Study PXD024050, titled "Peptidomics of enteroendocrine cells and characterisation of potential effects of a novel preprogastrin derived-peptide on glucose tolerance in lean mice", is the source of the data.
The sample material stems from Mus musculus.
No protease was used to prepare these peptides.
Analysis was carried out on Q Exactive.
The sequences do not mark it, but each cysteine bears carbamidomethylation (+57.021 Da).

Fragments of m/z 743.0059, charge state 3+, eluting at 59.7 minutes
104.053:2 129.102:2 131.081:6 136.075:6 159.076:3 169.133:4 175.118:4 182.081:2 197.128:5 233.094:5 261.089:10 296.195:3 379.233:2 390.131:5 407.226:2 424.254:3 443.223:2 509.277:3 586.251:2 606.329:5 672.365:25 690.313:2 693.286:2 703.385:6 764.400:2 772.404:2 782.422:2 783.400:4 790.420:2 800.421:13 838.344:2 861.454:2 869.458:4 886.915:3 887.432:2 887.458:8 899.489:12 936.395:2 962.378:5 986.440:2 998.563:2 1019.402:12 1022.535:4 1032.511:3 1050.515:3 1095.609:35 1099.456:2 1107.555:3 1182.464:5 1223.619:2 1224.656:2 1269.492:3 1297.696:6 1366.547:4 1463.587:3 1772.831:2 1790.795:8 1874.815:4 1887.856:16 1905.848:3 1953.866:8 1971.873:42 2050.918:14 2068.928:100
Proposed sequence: SAPPTRGPPPSYGGSSRYDDY, 99%
PTMs: none
Monoisotopic mass: 2225.9978 Da
Precursor error: -0.9 ppm
Matched intensity: 50%
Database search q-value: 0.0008
Annotation: 131.081 (a_2); 136.075 (immonium Y); 159.076 (b_2); 182.081 (y_1); 509.277 (int PPTRG); 606.329 (int PPTRGP); 690.313 (y_19^3); 764.400 (b_8); 861.454 (b_9); 962.378 (y_8); 986.440 (y_18^2); 1019.402 (y_9); 1182.464 (y_10); 1269.492 (y_11); 1366.547 (y_12); 1463.587 (y_13); 1874.815 (y_17); 1953.866 (y_18-H2O); 1971.873 (y_18); 2050.918 (y_19-H2O); 2068.928 (y_19)